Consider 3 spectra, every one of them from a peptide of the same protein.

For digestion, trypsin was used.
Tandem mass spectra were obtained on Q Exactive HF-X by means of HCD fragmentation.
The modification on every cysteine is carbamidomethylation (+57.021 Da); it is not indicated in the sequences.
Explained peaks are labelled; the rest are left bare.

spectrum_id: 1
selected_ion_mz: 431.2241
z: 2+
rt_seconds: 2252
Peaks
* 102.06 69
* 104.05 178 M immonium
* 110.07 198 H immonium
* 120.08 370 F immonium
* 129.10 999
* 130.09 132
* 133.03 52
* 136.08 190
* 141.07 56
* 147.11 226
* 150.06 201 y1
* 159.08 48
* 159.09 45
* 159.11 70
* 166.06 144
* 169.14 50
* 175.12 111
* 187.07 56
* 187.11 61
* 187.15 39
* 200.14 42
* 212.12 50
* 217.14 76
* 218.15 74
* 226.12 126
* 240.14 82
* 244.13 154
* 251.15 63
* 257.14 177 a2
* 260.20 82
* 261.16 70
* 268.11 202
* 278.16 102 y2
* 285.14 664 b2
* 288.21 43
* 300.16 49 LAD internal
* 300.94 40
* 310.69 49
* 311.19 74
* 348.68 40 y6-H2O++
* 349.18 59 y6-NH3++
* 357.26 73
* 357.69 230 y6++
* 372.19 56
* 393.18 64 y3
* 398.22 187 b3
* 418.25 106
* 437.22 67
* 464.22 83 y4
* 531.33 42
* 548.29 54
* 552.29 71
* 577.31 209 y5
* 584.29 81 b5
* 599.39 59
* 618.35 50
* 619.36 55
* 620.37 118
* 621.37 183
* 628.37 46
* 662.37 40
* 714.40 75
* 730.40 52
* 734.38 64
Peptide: FHLADKM (99%)

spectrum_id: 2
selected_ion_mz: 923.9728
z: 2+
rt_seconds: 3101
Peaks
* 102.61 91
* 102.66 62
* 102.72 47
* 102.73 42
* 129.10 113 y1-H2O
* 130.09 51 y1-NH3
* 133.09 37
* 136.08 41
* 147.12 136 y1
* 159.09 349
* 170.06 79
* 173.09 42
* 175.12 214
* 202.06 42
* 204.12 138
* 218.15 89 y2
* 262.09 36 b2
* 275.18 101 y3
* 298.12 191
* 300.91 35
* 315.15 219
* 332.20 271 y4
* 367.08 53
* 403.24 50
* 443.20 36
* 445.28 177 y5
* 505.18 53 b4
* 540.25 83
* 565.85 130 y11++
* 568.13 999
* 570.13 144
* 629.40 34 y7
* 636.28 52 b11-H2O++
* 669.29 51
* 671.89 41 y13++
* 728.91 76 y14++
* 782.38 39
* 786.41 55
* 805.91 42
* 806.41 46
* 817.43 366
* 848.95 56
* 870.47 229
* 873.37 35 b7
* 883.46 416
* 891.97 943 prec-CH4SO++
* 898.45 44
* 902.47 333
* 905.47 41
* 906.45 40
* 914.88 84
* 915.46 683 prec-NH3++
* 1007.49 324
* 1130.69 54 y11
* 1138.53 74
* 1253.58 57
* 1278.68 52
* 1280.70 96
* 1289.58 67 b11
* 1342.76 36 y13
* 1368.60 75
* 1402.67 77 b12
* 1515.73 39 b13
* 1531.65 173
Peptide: (+43.01)-AM(+15.99)ENPDRPFTAIIGGAK (85%)

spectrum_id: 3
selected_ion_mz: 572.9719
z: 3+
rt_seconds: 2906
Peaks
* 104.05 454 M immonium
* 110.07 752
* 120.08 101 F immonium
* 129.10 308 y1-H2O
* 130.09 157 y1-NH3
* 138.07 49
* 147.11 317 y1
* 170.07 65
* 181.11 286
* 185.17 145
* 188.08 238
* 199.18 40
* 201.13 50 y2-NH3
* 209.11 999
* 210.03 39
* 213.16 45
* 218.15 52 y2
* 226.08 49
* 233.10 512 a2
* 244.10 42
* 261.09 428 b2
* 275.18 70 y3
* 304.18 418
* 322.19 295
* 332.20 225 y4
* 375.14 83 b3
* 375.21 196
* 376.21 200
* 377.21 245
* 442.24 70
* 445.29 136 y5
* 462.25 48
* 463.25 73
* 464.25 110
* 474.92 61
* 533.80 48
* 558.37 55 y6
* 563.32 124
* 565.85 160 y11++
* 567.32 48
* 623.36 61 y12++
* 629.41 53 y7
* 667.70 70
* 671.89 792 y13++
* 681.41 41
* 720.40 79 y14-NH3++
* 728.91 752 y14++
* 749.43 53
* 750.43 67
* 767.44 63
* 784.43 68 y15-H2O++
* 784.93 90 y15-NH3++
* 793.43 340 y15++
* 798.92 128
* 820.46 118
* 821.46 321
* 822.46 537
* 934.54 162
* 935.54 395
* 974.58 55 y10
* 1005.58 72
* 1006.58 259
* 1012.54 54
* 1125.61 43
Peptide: MENPDRPFTAIIGGAK (99%)

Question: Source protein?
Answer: Phosphoglycerate kinase (pgk, A0A1D2KJJ8, Brochothrix thermosphacta).

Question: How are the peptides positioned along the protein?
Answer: AMENPDRPFTAIIGGAK (181-197), MENPDRPFTAIIGGAK (182-197), FHLADKM (359-365).

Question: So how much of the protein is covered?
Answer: Residues covered: 24; residues in the protein: 393; coverage: 6%.